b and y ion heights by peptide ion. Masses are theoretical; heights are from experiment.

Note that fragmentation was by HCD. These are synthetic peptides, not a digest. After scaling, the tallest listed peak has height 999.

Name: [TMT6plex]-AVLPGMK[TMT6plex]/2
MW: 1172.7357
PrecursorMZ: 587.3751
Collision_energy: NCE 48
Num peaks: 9
301.207 999 b1
376.276 190 y1
400.276 689 b2
507.316 50 y2
513.360 160 b3
564.338 90 y3
661.390 350 y4
667.434 20 b5
774.474 40 y5

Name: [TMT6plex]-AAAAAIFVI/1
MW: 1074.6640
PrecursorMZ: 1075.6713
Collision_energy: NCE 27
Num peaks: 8
301.207 60 b1
372.244 90 b2
443.282 170 b3
514.319 300 b4
585.356 699 b5
698.440 999 b6
845.508 759 b7
944.577 679 b8

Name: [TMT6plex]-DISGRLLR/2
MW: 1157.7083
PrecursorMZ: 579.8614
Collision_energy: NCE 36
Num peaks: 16
175.119 943 y1
288.203 111 y2
345.197 666 b1
379.722 222 b5²⁺
401.287 111 y3
407.767 999 y7²⁺
436.264 55 b6²⁺
458.281 166 b2
492.806 278 b7²⁺
545.313 166 b3
602.335 111 b4
614.410 55 y5
701.442 111 y6
758.436 111 b5
814.526 389 y7
871.520 55 b6

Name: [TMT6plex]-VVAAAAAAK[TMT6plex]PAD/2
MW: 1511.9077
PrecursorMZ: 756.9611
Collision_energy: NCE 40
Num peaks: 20
205.082 10 y2
302.135 120 y3
329.239 999 b1
428.307 480 b2
499.344 380 b3
570.381 290 b4
606.397 260 b9²⁺
641.418 240 b5
659.393 130 y4
690.442 20 b11²⁺
712.456 220 b6
730.430 70 y5
783.493 190 b7
801.467 60 y6
854.530 120 b8
872.504 60 y7
943.541 50 y8
1014.578 40 y9
1085.615 40 y10
1184.684 40 y11

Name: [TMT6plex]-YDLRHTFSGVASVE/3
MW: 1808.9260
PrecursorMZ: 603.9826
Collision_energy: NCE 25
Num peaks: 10
148.060 493 y1
247.129 316 y2
334.161 51 y3
405.198 38 y4
508.260 114 b2
653.841 114 b9²⁺
703.375 341 b10²⁺
738.893 582 b11²⁺
782.409 999 b12²⁺
831.944 354 b13²⁺

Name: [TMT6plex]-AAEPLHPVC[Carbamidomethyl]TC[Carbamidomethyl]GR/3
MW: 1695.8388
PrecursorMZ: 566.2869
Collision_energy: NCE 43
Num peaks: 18
175.119 260 y1
232.140 50 y2
301.207 240 b1
327.128 10 y5²⁺
372.244 360 b2
392.171 50 y3
424.745 30 b6²⁺
425.189 20 y7²⁺
493.219 80 y4
501.287 999 b3
522.806 10 b8²⁺
598.340 500 b4
653.249 300 y5
711.424 390 b5
752.318 180 y6
848.483 20 b6
849.371 529 y7
986.430 20 y8

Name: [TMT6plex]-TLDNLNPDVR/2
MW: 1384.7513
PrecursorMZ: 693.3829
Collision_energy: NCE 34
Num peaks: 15
175.119 110 y1
274.187 999 y2
331.218 60 b1
444.302 30 b2
486.267 30 y4
559.329 150 b3
600.310 10 y5
673.372 60 b4
786.456 50 b5
827.437 70 y7
900.499 80 b6
942.464 20 y8
1055.548 20 y9
1112.578 170 b8
1211.647 10 b9